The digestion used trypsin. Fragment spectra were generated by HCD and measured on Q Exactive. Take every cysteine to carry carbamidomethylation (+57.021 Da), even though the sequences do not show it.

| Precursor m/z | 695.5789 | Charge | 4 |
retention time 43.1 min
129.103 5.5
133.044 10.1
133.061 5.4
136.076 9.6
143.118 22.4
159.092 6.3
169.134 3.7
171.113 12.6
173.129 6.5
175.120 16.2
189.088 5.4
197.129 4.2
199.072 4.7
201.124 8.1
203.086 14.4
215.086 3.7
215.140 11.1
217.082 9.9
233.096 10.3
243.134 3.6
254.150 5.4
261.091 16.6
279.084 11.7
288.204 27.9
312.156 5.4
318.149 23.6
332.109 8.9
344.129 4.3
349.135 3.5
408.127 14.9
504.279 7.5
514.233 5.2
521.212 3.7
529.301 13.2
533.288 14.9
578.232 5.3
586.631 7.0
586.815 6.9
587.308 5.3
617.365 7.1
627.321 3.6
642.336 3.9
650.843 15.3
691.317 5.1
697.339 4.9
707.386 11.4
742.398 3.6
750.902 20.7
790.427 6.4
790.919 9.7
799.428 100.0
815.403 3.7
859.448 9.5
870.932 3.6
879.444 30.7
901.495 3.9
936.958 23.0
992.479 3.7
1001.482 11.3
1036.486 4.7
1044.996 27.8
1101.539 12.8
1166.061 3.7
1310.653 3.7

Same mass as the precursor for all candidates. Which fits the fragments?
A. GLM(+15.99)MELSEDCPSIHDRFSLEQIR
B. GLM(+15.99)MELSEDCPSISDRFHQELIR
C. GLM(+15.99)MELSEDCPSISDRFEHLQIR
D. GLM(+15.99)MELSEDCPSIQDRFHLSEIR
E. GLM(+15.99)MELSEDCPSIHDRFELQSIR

Answer: D (GLM(+15.99)MELSEDCPSIQDRFHLSEIR). Matches (b and y ions) = 18 for A, 18 for B, 18 for C, 23 for D and 18 for E.

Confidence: high
Could also be: GLMM(+15.99)ELSEDCPSIQDRFHLSEIR [very low]
Peak annotations (top candidate):
| m/z | ion |
|---|---|
| 799.428 | y(13)(2+) |
| 879.444 | y(14)(2+) |
| 288.204 | y(2) |
| 1044.996 | y(17)(2+) |
| 318.149 | b(3) |
| 936.958 | y(15)(2+) |
| 143.118 | a(2) |
| 750.902 | y(12)(2+) |
| 261.091 | int(ME) |
| 175.120 | y(1) |
| 650.843 | y(10)(2+) |
| 408.127 | int(M(+15.99)ME) |
| 533.288 | y(13)(3+) |
| 529.301 | y(8)(2+) |
| 1101.539 | y(18)(2+) |
| 171.113 | b(2) |
| 279.084 | int(M(+15.99)M) |
| 707.386 | y(11)(2+) |
| 1001.482 | y(16)(2+) |
| 215.140 | int(EL-CO) |
| 233.096 | int(ME-CO) |
| 133.044 | immonium C(cam) |
| 217.082 | int(SE) |
| 790.919 | y(13)-NH3(2+) |
| 332.109 | int(SED) |
| 201.124 | int(LS) |
| 504.279 | y(4) |
| 617.365 | y(5) |
| 586.631 | y(14)(3+) |
| 586.815 | y(9)(2+) |
| 173.129 | int(LS-CO) |
| 790.427 | y(13)-H2O(2+) |
| 254.150 | b(3)-CH4SO |
| 189.088 | int(SE-CO) |
| 578.232 | b(5) |
| 514.233 | b(5)-CH4SO |
| 691.317 | b(6) |
| 1036.486 | y(17)-NH3(2+) |
| 199.072 | int(SE-H2O) |
| 642.336 | y(10)-NH3(2+) |
| 901.495 | y(7) |
| 521.212 | int(LM(+15.99)ME) |
| 1166.061 | y(19)(2+) |
| 992.479 | y(16)-H2O(2+) |
| 627.321 | b(6)-CH4SO |
| 243.134 | int(EL) |
| 870.932 | y(14)-NH3(2+) |